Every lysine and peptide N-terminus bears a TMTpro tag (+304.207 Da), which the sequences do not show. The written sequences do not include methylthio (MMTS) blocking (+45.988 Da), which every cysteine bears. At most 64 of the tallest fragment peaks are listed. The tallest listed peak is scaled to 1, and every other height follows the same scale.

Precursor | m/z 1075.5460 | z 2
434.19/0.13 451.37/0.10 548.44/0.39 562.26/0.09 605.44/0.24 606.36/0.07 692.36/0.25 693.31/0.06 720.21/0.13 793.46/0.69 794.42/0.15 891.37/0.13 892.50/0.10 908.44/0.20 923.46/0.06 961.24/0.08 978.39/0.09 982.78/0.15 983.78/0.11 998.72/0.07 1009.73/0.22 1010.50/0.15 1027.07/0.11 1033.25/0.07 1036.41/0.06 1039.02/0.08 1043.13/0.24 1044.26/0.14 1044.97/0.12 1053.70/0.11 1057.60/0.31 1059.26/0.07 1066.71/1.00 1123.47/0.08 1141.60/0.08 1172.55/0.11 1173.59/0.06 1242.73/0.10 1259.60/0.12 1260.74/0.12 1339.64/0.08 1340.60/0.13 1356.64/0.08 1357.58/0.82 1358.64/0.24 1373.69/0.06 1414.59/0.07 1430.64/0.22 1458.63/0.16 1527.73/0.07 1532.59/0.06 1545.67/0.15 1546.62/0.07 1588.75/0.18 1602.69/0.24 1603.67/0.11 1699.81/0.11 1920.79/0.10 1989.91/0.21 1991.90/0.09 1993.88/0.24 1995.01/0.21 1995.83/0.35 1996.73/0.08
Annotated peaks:
m/z 434.19: b_1
m/z 451.37: y_1
m/z 548.44: y_2
m/z 562.26: b_2
m/z 605.44: y_3
m/z 606.36: y_3 M+1
m/z 692.36: y_4
m/z 693.31: y_4 M+1
m/z 720.21: b_4
m/z 793.46: y_5
m/z 794.42: y_5 M+1
m/z 891.37: b_6
m/z 908.44: y_6
m/z 978.39: b_7
m/z 1066.71: prec-H2O++
m/z 1123.47: b_8-H2O
m/z 1141.60: b_8
m/z 1172.55: y_8
m/z 1173.59: y_8 M+1
m/z 1259.60: y_9
m/z 1339.64: b_10-H2O
m/z 1340.60: b_10-NH3
m/z 1356.64: y_10-NH3
m/z 1357.58: b_10
m/z 1358.64: b_10 M+1
m/z 1373.69: y_10
m/z 1430.64: y_11
m/z 1458.63: b_11
m/z 1527.73: b_12-H2O
m/z 1545.67: b_12
m/z 1546.62: b_12 M+1
m/z 1588.75: y_13
m/z 1602.69: b_13
m/z 1603.67: b_13 M+1
m/z 1699.81: b_14 or y_14-NH3
Best candidate: EQGTGNSYTDTSGPK [99%]
PTMs: only the fixed ones | Molecular formula: C78[13C]14H146N20[15N]4O34 | Monoisotopic mass: 2149.0784 Da | Matched intensity: 64% | Cleavages seen: 13 of 14 | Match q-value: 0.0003 | Protein: AF4/FMR2 family member 4 (AFF4, Q9UHB7) | Taxon: Homo sapiens | Order taken from the database: G3-T4

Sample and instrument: Sample from Homo sapiens. The sample: strain: neuroblastoma cell line expressing inducible ALK-BirA*; material: cells; extract: streptavidin pull-down of biotinylated proteins. The proteins were cleaved with trypsin. These are CID spectra acquired on Orbitrap Fusion Lumos. The fragment scans are low resolution (about ±0.5 m/z).